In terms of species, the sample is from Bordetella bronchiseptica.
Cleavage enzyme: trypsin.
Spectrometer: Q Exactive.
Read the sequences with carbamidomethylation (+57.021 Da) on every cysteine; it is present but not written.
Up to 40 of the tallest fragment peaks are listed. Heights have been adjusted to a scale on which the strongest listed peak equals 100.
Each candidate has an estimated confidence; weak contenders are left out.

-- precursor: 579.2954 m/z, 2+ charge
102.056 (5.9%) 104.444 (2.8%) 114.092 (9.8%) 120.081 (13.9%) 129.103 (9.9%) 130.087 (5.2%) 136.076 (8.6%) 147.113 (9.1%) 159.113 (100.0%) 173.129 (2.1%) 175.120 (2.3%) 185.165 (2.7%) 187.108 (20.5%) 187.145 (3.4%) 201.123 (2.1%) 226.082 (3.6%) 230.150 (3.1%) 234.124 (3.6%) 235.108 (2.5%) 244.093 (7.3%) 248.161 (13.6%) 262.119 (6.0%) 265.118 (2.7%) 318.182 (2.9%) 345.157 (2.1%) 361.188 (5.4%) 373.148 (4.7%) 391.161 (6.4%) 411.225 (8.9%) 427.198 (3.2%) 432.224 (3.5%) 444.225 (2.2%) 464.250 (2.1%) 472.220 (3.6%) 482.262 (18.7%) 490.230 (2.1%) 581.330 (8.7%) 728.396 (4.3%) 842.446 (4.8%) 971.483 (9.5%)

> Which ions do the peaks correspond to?
147.113 -> y1+ +K, 248.161 -> y2+ +T, 411.225 -> y3+ +Y, 482.262 -> y4+ +A, 581.330 -> y5+ +V, 728.396 -> y6+ +F, 842.446 -> y7+ +N, 971.483 -> y8+ +E, 187.108 -> b2+ +SV, 129.103 -> y1-H2O+, 130.087 -> y1-NH3+, 230.150 -> y2-H2O+, 464.250 -> y4-H2O+, 159.113 -> a2+, 226.082 -> int. EN-H2O, 234.124 -> int. NF-CO, 235.108 -> int. AY, 244.093 -> int. EN, 262.119 -> int. NF, 265.118 -> int. YT, 318.182 -> int. FVA, 361.188 -> int. NFV, 391.161 -> int. ENF, 432.224 -> int. NFVA, 490.230 -> int. VENF, 102.056 -> immonium E, 120.081 -> immonium F, 136.076 -> immonium Y

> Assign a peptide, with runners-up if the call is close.
SVENFVAYTK
Estimated probability: 0.99

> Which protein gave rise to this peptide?
Peptidyl-prolyl cis-trans isomerase (L490_1506, A0ABR4RAL3), residues 72 to 81.

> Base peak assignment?
You are looking at a2+ at m/z 159.113, which corresponds to the first 2 residues (SV), charge 1+, minus CO.

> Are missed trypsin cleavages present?
Zero missed sites.